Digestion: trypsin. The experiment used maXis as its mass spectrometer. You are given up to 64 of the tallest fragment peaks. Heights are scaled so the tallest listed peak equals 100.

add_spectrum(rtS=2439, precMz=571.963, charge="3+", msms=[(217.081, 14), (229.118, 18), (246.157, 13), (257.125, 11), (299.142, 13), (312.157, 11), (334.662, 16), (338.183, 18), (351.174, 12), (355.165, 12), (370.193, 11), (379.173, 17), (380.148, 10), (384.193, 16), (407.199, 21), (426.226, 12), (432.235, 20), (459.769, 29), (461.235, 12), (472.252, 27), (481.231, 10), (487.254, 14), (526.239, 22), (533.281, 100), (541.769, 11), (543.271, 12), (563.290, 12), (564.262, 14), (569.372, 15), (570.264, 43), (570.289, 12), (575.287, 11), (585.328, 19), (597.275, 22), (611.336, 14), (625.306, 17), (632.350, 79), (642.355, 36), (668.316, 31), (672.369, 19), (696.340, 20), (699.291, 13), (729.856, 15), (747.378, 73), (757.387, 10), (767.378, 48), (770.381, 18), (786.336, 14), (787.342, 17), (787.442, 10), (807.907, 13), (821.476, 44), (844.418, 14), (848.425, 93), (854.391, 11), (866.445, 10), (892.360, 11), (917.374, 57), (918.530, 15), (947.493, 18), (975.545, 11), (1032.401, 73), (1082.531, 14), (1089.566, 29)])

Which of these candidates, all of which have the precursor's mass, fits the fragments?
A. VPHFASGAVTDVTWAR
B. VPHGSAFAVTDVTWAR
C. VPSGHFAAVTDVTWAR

Candidate C, VPSGHFAAVTDVTWAR. Matched b and y fragment ions: 15 for A, 15 for B and 17 for C.

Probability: 0.99
Identified fragments: 217.081 int TD, 246.157 y2, 379.173 int PSGH, 384.193 b8^2, 432.235 y3, 526.239 int PSGHF, 533.281 y4, 541.769 b11^2, 597.275 int PSGHFA, 625.306 b6, 632.350 y5, 696.340 b7, 747.378 y6, 767.378 b8, 770.381 b15^2, 807.907 y15^2, 848.425 y7, 866.445 b9, 947.493 y8, 1082.531 b11, 1089.566 y10